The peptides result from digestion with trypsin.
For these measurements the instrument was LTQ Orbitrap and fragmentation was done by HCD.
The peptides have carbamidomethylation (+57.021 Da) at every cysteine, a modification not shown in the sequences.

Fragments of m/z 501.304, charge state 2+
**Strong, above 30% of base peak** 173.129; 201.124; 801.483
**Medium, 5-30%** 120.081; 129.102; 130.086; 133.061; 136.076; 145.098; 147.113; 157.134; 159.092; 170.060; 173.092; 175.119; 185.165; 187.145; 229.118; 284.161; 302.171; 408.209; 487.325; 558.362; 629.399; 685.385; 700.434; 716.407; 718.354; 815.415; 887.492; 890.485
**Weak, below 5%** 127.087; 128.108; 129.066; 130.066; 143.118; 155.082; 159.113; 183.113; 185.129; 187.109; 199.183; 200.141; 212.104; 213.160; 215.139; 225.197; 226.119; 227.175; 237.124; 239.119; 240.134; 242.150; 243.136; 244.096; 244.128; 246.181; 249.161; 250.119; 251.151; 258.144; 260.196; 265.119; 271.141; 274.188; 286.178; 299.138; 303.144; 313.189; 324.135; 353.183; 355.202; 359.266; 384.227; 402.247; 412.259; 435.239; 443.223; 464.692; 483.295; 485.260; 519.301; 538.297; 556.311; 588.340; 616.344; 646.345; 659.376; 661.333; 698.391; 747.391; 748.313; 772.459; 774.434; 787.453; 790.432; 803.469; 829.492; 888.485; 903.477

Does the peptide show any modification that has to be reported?
No, none to report.

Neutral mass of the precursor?
Neutral mass = 2 × (m/z − 1.00728) = 1000.593 Da.

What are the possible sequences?
  SITAAAGALVK - 99%

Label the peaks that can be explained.
y1+: 147.113
y2+: 246.181
y3+: 359.266
y5+: 487.325
y6+: 558.362
y7+: 629.399
y8+: 700.434
y9+: 801.483
b2+: 201.124
b3+: 302.171
y1-H2O+: 129.102
y1-NH3+: 130.086
b2-H2O+: 183.113
b3-H2O+: 284.161
b4-H2O+: 355.202
a2+: 173.129
internal AG: 129.066
internal TA-CO: 145.098
internal TA-H2O: 155.082
internal AL-CO: 157.134
internal TA: 173.092
internal AL: 185.129
internal LV-CO: 185.165
internal IT-CO: 187.145
internal LV: 213.160
internal IT: 215.139
internal TAA-H2O: 226.119
internal GAL: 242.150
internal TAA: 244.128
internal AAAG: 271.141
internal ITA: 286.178
internal AGAL: 313.189